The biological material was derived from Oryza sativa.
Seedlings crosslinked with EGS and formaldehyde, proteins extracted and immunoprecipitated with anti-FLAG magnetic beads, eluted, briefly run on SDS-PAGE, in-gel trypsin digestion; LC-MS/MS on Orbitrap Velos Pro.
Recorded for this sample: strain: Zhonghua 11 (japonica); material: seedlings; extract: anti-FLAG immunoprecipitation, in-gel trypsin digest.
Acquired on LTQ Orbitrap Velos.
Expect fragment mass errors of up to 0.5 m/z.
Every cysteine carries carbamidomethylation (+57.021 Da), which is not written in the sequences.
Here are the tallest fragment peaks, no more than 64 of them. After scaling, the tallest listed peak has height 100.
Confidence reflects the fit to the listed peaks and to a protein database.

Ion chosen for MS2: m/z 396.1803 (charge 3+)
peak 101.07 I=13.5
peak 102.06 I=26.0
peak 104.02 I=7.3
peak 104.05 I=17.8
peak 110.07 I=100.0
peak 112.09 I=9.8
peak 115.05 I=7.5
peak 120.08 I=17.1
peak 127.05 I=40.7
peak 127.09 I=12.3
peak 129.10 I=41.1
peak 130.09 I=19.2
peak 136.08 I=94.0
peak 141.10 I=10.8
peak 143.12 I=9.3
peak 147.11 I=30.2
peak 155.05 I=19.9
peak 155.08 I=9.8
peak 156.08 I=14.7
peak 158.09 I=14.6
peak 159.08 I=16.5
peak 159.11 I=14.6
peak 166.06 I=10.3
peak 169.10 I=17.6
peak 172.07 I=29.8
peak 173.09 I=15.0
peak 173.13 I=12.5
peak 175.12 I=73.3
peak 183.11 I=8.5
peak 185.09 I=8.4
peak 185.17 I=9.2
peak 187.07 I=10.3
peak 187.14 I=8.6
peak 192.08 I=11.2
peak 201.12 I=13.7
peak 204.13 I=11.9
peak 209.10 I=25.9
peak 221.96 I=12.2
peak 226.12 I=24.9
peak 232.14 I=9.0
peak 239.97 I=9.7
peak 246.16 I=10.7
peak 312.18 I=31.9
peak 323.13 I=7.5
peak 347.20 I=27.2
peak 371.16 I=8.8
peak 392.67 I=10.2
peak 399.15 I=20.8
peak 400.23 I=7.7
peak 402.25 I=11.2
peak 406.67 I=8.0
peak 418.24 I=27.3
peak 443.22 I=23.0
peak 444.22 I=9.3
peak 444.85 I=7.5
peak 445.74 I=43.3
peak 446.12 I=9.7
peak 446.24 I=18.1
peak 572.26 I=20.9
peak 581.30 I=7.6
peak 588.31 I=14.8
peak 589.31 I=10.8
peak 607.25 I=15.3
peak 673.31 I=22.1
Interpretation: ES[Phospho]M[Oxidation]RKFHR
Match probability: 95%
Precursor mass error: +6.4 ppm | Matched intensity: 23%
Ions assigned:
peak 101.07 I=13.5 <none>
peak 102.06 I=26.0 <a1>
peak 104.02 I=7.3 <none>
peak 104.05 I=17.8 <none>
peak 110.07 I=100.0 <immonium H>
peak 112.09 I=9.8 <none>
peak 115.05 I=7.5 <none>
peak 120.08 I=17.1 <immonium F>
peak 127.05 I=40.7 <none>
peak 127.09 I=12.3 <none>
peak 129.10 I=41.1 <none>
peak 130.09 I=19.2 <none>
peak 136.08 I=94.0 <none>
peak 141.10 I=10.8 <none>
peak 143.12 I=9.3 <none>
peak 147.11 I=30.2 <none>
peak 155.05 I=19.9 <none>
peak 155.08 I=9.8 <none>
peak 156.08 I=14.7 <none>
peak 158.09 I=14.6 <none>
peak 159.08 I=16.5 <none>
peak 159.11 I=14.6 <none>
peak 166.06 I=10.3 <none>
peak 169.10 I=17.6 <none>
peak 172.07 I=29.8 <none>
peak 173.09 I=15.0 <none>
peak 173.13 I=12.5 <none>
peak 175.12 I=73.3 <y1>
peak 183.11 I=8.5 <none>
peak 185.09 I=8.4 <none>
peak 185.17 I=9.2 <none>
peak 187.07 I=10.3 <none>
peak 187.14 I=8.6 <none>
peak 192.08 I=11.2 <none>
peak 201.12 I=13.7 <none>
peak 204.13 I=11.9 <none>
peak 209.10 I=25.9 <none>
peak 221.96 I=12.2 <none>
peak 226.12 I=24.9 <none>
peak 232.14 I=9.0 <none>
peak 239.97 I=9.7 <none>
peak 246.16 I=10.7 <none>
peak 312.18 I=31.9 <y2>
peak 323.13 I=7.5 <none>
peak 347.20 I=27.2 <none>
peak 371.16 I=8.8 <none>
peak 392.67 I=10.2 <none>
peak 399.15 I=20.8 <none>
peak 400.23 I=7.7 <none>
peak 402.25 I=11.2 <none>
peak 406.67 I=8.0 <none>
peak 418.24 I=27.3 <none>
peak 443.22 I=23.0 <none>
peak 444.22 I=9.3 <none>
peak 444.85 I=7.5 <none>
peak 445.74 I=43.3 <y6^2+>
peak 446.12 I=9.7 <none>
peak 446.24 I=18.1 <none>
peak 572.26 I=20.9 <none>
peak 581.30 I=7.6 <none>
peak 588.31 I=14.8 <none>
peak 589.31 I=10.8 <none>
peak 607.25 I=15.3 <none>
peak 673.31 I=22.1 <none>